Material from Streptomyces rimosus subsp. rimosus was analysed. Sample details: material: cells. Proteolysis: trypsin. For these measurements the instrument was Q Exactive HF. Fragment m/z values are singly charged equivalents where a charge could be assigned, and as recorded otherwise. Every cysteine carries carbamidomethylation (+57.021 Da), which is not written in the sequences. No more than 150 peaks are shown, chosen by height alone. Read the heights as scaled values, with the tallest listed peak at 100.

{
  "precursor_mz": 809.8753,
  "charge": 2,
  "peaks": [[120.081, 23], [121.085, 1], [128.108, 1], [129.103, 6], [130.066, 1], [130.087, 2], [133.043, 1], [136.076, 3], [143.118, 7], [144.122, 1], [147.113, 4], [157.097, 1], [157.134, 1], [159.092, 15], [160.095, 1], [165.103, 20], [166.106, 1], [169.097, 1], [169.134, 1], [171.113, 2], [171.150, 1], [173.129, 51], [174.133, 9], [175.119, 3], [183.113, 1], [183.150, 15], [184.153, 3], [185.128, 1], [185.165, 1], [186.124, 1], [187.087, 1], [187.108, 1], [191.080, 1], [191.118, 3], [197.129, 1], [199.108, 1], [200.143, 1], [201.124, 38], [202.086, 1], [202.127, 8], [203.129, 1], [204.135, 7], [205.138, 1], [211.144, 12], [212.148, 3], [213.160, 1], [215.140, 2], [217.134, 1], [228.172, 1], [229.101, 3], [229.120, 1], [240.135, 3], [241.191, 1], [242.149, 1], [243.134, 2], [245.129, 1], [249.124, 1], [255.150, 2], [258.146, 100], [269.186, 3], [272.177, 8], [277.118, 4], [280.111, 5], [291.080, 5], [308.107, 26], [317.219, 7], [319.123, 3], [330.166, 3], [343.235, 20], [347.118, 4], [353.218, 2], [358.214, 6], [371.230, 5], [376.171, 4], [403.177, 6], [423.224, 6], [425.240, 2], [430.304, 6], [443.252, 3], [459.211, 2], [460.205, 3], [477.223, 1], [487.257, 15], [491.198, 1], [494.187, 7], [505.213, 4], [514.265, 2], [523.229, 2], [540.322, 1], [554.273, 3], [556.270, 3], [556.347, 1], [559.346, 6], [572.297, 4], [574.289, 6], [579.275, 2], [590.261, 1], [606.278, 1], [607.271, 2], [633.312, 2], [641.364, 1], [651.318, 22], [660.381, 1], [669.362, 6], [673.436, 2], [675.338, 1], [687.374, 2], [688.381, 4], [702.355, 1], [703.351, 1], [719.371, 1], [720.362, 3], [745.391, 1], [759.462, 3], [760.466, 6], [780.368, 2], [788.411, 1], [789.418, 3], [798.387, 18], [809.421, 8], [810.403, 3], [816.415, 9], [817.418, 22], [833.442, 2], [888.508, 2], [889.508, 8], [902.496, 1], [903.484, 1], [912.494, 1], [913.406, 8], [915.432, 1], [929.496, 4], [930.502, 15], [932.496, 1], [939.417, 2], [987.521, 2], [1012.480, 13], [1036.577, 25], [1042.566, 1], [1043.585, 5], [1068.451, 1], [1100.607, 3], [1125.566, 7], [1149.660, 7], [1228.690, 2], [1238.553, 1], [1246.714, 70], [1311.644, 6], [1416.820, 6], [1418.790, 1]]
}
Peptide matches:
1) FCWIVDFPMFEK, probability 99%
Molecular formula: C79H107N15O18S2
Calculated mass: 1617.7360 Da
Precursor mass error: +0.0 ppm
Explained intensity: 33%
Cleavages seen: 8 of 11
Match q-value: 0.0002
From protein: Aspartate--tRNA ligase (aspS, A0ABY3Z2Y7)
Protein positions: 424-435
Taxon: Streptomyces rimosus
Neutral mass: 1617.736 Da
Peak annotations: y2-18 (258.146), b2 (308.107), imm(F) (120.081), y5 (651.318), y6 (798.387), imm(W) (159.092), y8 (1012.480), y7 (913.406), y9 (1125.566), b3 (494.187), y10 (1311.644), y1-18 (129.103), y3 (423.224), a2 (280.111), internal PMFE (505.213), y1 (147.113), internal FPM (376.171), internal CWI (460.205), b4 (607.271), y1-17 (130.087), internal WIVD (514.265), y5-18 (633.312), a4 (579.275), imm(F) iso1 (121.085), imm(C(cam)) (133.043), internal DFPM (491.198), imm(W) iso1 (160.095)